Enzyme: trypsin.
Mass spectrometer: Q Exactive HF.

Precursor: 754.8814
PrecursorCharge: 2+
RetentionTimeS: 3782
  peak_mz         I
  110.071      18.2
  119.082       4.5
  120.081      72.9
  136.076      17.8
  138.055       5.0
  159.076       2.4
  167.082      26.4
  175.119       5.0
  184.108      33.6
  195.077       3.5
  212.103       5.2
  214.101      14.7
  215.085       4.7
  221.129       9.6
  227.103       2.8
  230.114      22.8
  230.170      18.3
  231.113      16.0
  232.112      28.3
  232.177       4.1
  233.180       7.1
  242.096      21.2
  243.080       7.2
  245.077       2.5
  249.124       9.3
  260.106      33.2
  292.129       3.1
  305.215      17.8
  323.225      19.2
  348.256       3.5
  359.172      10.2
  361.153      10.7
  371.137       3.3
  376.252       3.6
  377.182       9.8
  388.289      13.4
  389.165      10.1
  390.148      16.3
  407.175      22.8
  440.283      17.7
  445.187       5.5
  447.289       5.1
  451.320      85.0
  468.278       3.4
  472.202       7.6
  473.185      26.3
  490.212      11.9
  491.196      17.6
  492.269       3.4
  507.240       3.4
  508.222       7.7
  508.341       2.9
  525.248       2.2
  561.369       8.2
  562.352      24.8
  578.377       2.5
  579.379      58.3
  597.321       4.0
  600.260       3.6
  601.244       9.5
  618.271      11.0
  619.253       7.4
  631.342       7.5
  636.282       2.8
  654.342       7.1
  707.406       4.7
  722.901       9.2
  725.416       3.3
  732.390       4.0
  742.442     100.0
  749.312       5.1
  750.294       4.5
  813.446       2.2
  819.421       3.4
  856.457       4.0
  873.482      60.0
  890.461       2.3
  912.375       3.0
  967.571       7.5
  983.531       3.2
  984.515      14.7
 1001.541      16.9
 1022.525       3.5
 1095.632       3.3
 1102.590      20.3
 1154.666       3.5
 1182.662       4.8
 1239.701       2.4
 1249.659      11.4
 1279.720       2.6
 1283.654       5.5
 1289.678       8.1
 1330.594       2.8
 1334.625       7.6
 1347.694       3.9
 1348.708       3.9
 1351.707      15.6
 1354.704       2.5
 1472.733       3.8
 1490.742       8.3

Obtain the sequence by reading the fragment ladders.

The neutral mass calculated from the precursor m/z 754.8814 and charge 2+ is 1507.748 Da.

Reading the y ions from the C-terminus, with water plus a proton (19.018) as the start:
y1 451.320: +432.302 = K(+304.21)
y2 579.379: +128.059 = Q
y3 742.442: +163.063 = Y
y4 873.482: +131.040 = M
y5 1001.541: +128.059 = Q
y6 1102.590: +101.049 = T
y7 1249.659: +147.069 = F
From the final y ion to the full peptide (MH+): 259.10 = a gap (could be C(+57.02) + V, or M + Q, in either order)

b series read N-terminus first; origin at a proton (1.007):
b2 260.106: +259.099 = a gap (could be C(+57.02) + V, or M + Q, in either order)
b3 407.175: +147.069 = F
b4 508.222: +101.047 = T
b5 636.282: +128.060 = Q

Sequence with mass gaps: (259.099 Da)FTQMYQK(tmtpro).

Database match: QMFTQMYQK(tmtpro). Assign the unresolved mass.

259.099 Da is QM, whose residues add up to 259.099.
The whole peptide comes to 1507.749 Da, against 1507.748 measured.

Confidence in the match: 99%
Peak assignments: 120.081 [immonium F] | 136.076 [immonium Y] | 212.103 [internal TQ-H2O] | 221.129 [internal FT-CO] | 230.114 [internal TQ] | 231.113 [internal FT-H2O] | 232.112 [a2] | 242.096 [b2-H2O] | 243.080 [b2-NH3] | 249.124 [internal FT] | 260.106 [b2] | 292.129 [internal YQ] | 305.215 [intact tag] | 359.172 [internal FTQ-H2O] | 361.153 [internal TQM] | 377.182 [internal FTQ] | 389.165 [b3-H2O] | 390.148 [b3-NH3] | 407.175 [b3] | 451.320 [y1] | 490.212 [b4-H2O] | 491.196 [b4-NH3] | 508.222 [b4] | 561.369 [y2-H2O] | 562.352 [y2-NH3] | 579.379 [y2] | 618.271 [b5-H2O] | 619.253 [b5-NH3] | 636.282 [b5] | 725.416 [y3-NH3] | 742.442 [y3] | 749.312 [b6-H2O] | 750.294 [b6-NH3] | 856.457 [y4-NH3] | 873.482 [y4] | 912.375 [b7-H2O] | 984.515 [y5-NH3] | 1001.541 [y5] | 1102.590 [y6] | 1249.659 [y7]